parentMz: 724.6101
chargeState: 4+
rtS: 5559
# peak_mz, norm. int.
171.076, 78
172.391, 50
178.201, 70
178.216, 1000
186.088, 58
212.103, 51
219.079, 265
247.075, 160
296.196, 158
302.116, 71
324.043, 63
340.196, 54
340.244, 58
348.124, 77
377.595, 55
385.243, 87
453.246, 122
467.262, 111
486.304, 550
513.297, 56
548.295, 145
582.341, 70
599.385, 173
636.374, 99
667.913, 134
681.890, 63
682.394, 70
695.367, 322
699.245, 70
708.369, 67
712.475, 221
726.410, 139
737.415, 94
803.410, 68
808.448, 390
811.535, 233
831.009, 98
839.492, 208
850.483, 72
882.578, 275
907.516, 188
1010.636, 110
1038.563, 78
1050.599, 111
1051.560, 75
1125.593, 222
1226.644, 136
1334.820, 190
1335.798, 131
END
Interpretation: DMTPLKPAEMQEANLTSMVLFMK(gg)R
Est. probability: 90%
PTMs: a diglycine remnant of ubiquitin on K23 | Calculated mass: 2894.4163 Da | Error: -1.7 ppm | Cleavages seen: 9 of 23 | Source protein: Putative pre-mRNA-splicing factor ATP-dependent RNA helicase DHX32 (DHX32, Q7L7V1) | Residues: 412-435 | Organism: Homo sapiens
Labelled peaks:
219.079: a2
247.075: b2
348.124: b3
548.295: y3
636.374: int(PLKPAE)
695.367: y4
808.448: y5
907.516: y6
1038.563: y7
1125.593: y8
1226.644: y9

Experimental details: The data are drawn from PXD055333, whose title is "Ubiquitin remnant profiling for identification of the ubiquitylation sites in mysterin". The biological material was derived from Homo sapiens. Sample details: strain: HEK293T; material: cells; genotype: mysterin ATPase mutant (K2426A/K2775A) overexpression; extract: K-ε-GG ubiquitin remnant peptide enrichment. Protein cleavage by trypsin. Mass spectrometer Orbitrap Fusion Lumos, fragmentation HCD.